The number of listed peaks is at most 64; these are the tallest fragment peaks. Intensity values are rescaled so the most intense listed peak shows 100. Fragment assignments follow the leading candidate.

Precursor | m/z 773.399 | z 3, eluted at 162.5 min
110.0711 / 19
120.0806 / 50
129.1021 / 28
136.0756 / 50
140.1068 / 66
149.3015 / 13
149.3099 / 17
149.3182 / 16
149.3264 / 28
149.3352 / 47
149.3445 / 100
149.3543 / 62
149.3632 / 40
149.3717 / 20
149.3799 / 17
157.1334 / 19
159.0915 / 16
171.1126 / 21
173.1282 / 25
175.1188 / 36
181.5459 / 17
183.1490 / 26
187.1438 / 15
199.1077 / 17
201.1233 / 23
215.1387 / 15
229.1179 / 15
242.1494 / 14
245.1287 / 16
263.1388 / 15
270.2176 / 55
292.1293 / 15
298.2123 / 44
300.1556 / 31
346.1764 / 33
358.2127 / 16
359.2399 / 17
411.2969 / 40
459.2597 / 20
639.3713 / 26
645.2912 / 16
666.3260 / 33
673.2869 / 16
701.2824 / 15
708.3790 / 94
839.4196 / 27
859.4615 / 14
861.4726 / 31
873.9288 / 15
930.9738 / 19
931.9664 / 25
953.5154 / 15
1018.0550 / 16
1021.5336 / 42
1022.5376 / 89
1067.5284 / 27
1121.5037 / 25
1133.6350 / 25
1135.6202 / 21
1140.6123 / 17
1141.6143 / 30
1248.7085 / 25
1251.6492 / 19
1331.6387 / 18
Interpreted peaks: 175.1188 = y1; 359.2399 = y3; 708.3790 = y6; 839.4196 = y7; 873.9288 = y15²⁺; 199.1077 = b2; 346.1764 = b3; 459.2597 = b4; 171.1126 = a2; 300.1556 = internal DLA; 358.2127 = internal PFL; 110.0711 = imm H; 120.0806 = imm F; 136.0756 = imm Y
Peptide call: TPFLLSGTSYK(prop)DLMPHDLAR (confidence 90%)
PTMs: propionylation on K11 | Calculated monoisotopic mass: 2317.1777 Da | Intensity explained: 24% | Protein's organism: Homo sapiens | Measured neutral mass: 2317.175 Da

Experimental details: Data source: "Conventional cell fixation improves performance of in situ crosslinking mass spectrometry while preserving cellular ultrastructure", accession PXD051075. The study's record names Escherichia coli and Homo sapiens. Recorded for this sample: strain: A549; material: cells; treatment: no fixation; dose: 1 mM labeling reagent; time: 30 min labeling; medium: Ham's F-12K with 10% FBS. The proteins underwent trypsin digestion. MS2 spectra: HCD, acquired on Orbitrap Eclipse.